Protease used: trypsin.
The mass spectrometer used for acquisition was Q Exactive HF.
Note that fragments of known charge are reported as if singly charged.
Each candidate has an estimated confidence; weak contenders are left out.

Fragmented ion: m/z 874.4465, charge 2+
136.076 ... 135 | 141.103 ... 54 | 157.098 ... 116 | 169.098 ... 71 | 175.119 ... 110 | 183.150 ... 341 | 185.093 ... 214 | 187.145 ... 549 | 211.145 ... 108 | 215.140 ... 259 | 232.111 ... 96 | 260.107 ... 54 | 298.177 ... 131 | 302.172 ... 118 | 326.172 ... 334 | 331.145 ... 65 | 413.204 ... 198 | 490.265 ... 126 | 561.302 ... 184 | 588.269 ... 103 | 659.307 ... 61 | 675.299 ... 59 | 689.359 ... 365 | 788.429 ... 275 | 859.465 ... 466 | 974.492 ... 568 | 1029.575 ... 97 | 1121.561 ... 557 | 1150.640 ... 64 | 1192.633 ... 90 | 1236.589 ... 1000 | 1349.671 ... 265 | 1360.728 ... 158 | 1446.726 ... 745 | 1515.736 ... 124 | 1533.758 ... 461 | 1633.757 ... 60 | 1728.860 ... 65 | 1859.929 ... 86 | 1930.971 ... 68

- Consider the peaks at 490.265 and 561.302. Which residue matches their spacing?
  Observed difference: 71.037. Matching residue: alanine (A). Residue mass: 71.037.

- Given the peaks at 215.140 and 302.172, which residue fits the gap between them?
  Gap: 87.032 | Match: serine (S) | Residue mass: 87.032

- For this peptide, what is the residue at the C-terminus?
  That is arginine (R).

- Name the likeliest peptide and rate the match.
    TISPIDFDAVQASVER: 99%

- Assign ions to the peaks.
  y1 (175.12), y4 (490.27), y5 (561.30), y6 (689.36), y7 (788.43), y8 (859.47), y9 (974.49), y10 (1121.56), y11 (1236.59), y12 (1349.67), y13 (1446.73), y14 (1533.76), b2 (215.14), b3 (302.17), y14-H2O (1515.74), a2 (187.15), internal SP-CO (157.10), internal PI-CO (183.15), internal SP (185.09), internal PI (211.15), internal ISP (298.18), internal PID (326.17), internal SPID (413.20), internal PIDFD (588.27), internal PIDFDA (659.31)

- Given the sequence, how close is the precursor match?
  The m/z should be 874.4467 in theory, so the error is -0.2 ppm.